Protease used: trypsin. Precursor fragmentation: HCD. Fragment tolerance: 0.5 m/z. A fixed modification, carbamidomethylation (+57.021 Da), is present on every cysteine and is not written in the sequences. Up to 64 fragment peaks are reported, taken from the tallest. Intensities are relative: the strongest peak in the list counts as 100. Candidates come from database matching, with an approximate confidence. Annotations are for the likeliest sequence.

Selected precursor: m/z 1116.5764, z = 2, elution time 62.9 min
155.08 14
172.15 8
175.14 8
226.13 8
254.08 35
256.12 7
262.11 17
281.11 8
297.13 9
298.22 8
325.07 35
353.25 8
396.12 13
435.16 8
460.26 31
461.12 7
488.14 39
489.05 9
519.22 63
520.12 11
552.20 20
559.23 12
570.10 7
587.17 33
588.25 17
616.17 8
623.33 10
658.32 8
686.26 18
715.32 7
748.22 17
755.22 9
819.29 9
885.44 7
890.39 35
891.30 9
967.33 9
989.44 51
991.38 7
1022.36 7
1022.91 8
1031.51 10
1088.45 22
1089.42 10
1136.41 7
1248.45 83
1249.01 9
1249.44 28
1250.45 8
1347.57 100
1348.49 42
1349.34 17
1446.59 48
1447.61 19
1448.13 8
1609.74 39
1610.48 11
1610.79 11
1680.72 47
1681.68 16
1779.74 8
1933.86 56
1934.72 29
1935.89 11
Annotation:
| m/z | ion |
|---|---|
| 175.14 | y(1) |
| 262.11 | y(2) |
| 281.11 | b(3)-18 |
| 396.12 | b(4) |
| 435.16 | b(5)-18 |
| 519.22 | y(5) |
| 520.12 | y(5) isotope |
| 552.20 | b(6) |
| 616.17 | y(6)-18 |
| 623.33 | b(7) |
| 748.22 | y(7) |
| 819.29 | y(8) |
| 885.44 | b(9) |
| 890.39 | y(9) |
| 891.30 | y(9) isotope |
| 989.44 | y(10) |
| 1022.36 | y(20)-18^2 |
| 1031.51 | y(20)^2 |
| 1088.45 | y(11) |
| 1089.42 | y(11) isotope |
| 1248.45 | y(12) |
| 1347.57 | y(13) |
| 1348.49 | y(13) isotope |
| 1446.59 | y(14) |
| 1447.61 | y(14) isotope |
| 1609.74 | y(15) |
| 1680.72 | y(16) |
| 1681.68 | y(16) isotope |
| 1779.74 | y(17) |
| 1933.86 | y(19) |
| 1934.72 | y(19) isotope |
Rank 1: GLKPGVAYVVCVVAANDAGESR (99%)
Mods: only the fixed ones
Formula: C96H158N28O31S
Calculated monoisotopic mass: 2231.1369 Da
Error: +0.6 ppm